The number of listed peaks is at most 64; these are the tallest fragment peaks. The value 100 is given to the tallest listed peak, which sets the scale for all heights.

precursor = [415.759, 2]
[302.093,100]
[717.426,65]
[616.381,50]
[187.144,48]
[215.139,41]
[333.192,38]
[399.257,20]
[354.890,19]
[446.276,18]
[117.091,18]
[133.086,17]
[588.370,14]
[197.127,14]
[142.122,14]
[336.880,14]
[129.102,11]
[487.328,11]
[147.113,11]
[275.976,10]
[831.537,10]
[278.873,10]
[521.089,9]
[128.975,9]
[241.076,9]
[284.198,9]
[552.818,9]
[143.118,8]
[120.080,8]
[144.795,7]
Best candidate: ITGILWK - 99%
Formula: C41H67N9O9; Calculated monoisotopic mass: 829.5062 Da; Species: Liquorilactobacillus hordei; Order not shown by the fragments: G3-I4
Peak assignments: y1-H2O (129.10) | y1 (147.11) | a2 (187.14) | b2-H2O (197.13) | b2 (215.14) | int. GIL (284.20) | y2 (333.19) | y3 (446.28) | y5 (616.38) | y6 (717.43)

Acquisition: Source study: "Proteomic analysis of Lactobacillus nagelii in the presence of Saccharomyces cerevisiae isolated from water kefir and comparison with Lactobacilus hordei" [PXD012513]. Recorded for this sample: organism: Liquorilactobacillus hordei; strain: TMW 1.1822; material: whole culture cells; treatment: none (single culture); time: 10 hour; medium: water kefir medium. Enzyme: trypsin. These are HCD spectra acquired on Q Exactive HF.